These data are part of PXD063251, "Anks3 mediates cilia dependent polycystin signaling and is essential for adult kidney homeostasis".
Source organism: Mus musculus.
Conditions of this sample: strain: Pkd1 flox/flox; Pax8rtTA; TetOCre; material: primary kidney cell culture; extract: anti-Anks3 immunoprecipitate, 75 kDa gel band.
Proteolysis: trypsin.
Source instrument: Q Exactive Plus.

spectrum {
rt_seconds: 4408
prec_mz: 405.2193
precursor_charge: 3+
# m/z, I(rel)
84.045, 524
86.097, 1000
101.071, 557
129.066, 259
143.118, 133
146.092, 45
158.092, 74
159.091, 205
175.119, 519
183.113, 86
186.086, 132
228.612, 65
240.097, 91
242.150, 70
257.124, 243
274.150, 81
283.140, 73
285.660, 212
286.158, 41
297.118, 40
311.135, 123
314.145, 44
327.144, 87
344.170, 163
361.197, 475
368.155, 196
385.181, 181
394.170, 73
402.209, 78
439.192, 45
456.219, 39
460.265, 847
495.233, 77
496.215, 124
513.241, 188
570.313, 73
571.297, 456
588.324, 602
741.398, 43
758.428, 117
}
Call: AGQQAGLQVWR (high)
Molecular formula: C53H84N18O15; Calculated mass: 1212.6364 Da; Bonds covered: 9 of 10; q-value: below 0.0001; From protein: Scinderin (Scin, Q60604); Observed mass: 1212.636 Da
Peaks accounted for: imm. L/I at 86.097; y3 at 460.265; y4 at 588.324; a2 at 101.071; imm. Q-NH3 at 84.045; y1 at 175.119; y2 at 361.197; y4-NH3 at 571.297; b2 at 129.066; b3 at 257.124; imm. W at 159.091; b4-NH3 at 368.155; b6 at 513.241; b4 at 385.181; y2-NH3 at 344.170; internal GQ at 186.086; b6-NH3 at 496.215; y6 at 758.428; b3-NH3 at 240.097; b6-H2O at 495.233; y1-NH3 at 158.092; y4-H2O at 570.313; internal LQ at 242.150; b5-NH3 at 439.192; internal GQQ at 314.145; y6-NH3 at 741.398; b5 at 456.219